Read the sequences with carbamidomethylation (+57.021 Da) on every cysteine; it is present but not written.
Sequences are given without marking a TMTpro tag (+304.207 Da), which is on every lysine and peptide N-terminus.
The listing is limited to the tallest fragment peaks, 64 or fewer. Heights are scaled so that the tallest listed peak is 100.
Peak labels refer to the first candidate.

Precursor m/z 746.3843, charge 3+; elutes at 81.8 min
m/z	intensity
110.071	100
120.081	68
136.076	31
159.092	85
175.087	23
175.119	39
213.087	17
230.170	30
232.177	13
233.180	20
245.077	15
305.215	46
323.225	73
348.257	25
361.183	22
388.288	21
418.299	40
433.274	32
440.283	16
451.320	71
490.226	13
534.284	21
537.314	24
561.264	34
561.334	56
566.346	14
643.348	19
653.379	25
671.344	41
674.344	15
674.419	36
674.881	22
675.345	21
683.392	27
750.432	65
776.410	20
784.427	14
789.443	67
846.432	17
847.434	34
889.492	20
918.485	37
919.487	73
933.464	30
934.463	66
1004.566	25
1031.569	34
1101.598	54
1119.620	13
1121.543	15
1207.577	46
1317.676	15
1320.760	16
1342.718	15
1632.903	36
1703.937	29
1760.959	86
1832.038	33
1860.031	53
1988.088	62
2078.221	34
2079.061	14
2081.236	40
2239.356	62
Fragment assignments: W immonium 159.092; y1 175.119; cleaved tag 305.215; y3 361.183; b1 433.274; y4 490.226; y5 561.264; b2 561.334; y6 674.344; b3 674.419; b4 789.443; y8 846.432; b5 918.485; y9 933.464; b6 1031.569
Best candidate: QQLDELSWSTALAEGER, probability 99%
Precursor mass error: +0.6 ppm
Explained intensity: 25%
Backbone bonds with an ion: 13 of 16
From protein: Synemin (Synm, G3V9G5)
Residues: 69-85
Organism: Rattus norvegicus
Measured neutral mass: 2236.131 Da
Order not shown by the fragments: S7-W8, T10-A11, G15-E16
Likely co-fragmented peptide: DNHLLGTFDLTGIPPAPR (3+), giving b2 534.284; y5 537.314; b3 671.344; b4 784.427; b9 1317.676

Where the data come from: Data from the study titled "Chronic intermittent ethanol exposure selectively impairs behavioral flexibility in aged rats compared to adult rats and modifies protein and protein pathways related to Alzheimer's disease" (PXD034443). The sample originates from Rattus norvegicus. The sample: material: hippocampus; time: aged (70 weeks old at start); tmt mix: ethanol gavage and water gavage rats; fraction: 17. The peptides result from digestion with trypsin. MS/MS acquired on Q Exactive HF.